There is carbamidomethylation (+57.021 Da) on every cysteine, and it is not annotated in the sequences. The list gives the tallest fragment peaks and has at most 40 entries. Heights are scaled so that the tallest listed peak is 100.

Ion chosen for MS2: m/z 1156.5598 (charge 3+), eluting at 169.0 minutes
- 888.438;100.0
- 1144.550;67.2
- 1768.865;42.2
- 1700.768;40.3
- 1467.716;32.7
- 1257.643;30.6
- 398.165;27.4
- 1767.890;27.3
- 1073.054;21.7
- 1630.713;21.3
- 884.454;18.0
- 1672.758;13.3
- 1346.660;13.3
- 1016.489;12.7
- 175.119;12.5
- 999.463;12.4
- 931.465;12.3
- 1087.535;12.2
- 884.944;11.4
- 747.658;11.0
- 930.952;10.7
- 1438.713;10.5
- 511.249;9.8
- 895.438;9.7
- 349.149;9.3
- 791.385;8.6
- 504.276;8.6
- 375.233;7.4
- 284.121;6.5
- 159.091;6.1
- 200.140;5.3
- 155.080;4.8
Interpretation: unidentified
Measured neutral mass: 3466.658 Da

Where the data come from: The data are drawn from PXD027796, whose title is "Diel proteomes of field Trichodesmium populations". Conditions of this sample: organism: Trichodesmium; material: colonies of mixed morphology; setting: open ocean surface, subtropical Atlantic; extract: SDS protein extract, tryptic digest. Protease for the digest: trypsin. Note that the instrument was Q Exactive HF.